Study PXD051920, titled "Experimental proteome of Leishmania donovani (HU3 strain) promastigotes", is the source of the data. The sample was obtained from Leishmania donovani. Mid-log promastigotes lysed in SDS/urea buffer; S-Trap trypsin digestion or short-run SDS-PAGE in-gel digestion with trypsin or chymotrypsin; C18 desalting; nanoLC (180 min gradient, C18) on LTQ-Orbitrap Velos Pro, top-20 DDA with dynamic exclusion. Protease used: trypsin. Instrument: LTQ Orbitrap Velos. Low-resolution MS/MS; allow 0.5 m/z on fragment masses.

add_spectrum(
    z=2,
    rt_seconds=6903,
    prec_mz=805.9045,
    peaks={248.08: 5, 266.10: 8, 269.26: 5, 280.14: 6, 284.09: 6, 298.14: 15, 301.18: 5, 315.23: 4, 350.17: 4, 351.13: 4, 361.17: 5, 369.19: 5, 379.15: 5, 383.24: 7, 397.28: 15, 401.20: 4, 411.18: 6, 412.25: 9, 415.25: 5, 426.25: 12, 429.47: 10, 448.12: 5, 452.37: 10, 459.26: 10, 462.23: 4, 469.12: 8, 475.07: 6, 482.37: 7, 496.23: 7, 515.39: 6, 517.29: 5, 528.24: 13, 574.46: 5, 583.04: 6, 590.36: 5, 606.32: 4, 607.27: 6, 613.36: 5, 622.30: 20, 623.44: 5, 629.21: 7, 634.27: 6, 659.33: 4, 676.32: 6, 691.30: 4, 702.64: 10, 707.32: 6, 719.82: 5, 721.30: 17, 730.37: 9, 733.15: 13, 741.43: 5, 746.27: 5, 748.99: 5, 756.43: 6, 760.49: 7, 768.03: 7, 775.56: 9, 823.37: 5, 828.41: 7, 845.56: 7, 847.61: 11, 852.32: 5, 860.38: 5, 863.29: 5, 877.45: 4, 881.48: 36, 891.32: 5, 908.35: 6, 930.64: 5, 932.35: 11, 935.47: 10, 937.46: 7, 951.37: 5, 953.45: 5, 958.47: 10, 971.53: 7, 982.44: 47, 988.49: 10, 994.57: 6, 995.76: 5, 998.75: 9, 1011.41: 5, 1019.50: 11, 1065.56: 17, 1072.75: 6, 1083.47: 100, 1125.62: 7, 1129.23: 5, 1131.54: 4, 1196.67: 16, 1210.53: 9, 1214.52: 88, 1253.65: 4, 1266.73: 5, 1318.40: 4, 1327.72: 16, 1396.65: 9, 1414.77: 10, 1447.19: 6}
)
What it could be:
#1 VPSIMTTC(cam)VYGGTPK: confident, 99%
Modifications: carbamidomethylation on C8
Formula: C70H115N17O22S2
Calculated mass: 1609.7844 Da
Mass error: +6.2 ppm
Share of listed intensity explained: 46%
Cleavages seen: 9 of 14
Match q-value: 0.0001
Order not fixed by the main ion series: V1-P2, G11-K15
Assigned peaks: 266.10 (b(3)-H2O), 284.09 (b(3)), 361.17 (y(7)++), 369.19 (a(4)), 379.15 (b(4)-H2O), 397.28 (b(4)), 459.26 (y(5)), 528.24 (b(5)), 622.30 (y(6)), 623.44 (y(6) isotope), 721.30 (y(7)), 730.37 (b(7)), 881.48 (y(8)), 971.53 (b(9)-H2O), 982.44 (y(9)), 1065.56 (y(10)-H2O), 1083.47 (y(10)), 1214.52 (y(11)), 1327.72 (y(12)), 1396.65 (y(13)-H2O), 1414.77 (y(13))